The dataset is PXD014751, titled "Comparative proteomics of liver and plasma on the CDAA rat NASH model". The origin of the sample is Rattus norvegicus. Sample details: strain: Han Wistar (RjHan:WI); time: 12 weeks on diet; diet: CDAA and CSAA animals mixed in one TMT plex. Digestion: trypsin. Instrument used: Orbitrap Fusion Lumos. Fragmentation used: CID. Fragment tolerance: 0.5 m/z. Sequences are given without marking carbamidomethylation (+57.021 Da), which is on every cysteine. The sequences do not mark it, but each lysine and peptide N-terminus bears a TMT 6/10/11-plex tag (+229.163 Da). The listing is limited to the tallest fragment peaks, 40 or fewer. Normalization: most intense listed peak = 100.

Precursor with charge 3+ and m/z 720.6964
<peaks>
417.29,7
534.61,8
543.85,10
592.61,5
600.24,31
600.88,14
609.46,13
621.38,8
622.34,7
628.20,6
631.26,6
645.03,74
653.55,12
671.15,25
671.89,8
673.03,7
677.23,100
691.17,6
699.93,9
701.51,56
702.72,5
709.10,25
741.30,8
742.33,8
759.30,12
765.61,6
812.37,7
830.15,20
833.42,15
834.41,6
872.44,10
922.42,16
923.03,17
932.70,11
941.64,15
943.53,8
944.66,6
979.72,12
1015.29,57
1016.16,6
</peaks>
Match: ISDQCPSSLAIQENANAL (probable, 90%)
Mods: only the fixed ones
Precursor mass error: -2.7 ppm
Bond coverage: 9 of 17
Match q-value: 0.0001
Source protein: Fructose-bisphosphate aldolase B (Aldob, P00884)
Residues: 154-171
Species: Rattus norvegicus
Neutral mass: 2159.067 Da
Peptide ends: one end was not made by the enzyme
Order not shown by the fragments: I1-C5, P6-L9, N14-A15
What each peak is:
645.03	b10^2
1015.29	b17^2
701.51	b11^2
600.24	b9-H2O^2
830.15	b13^2
922.42	b15^2
833.42	b5
609.46	b9^2
979.72	b16^2
759.30	y7
872.44	y8
741.30	y7-H2O
943.53	y9
834.41	b5 iso1
765.61	b12^2
944.66	y9 iso1
631.26	y6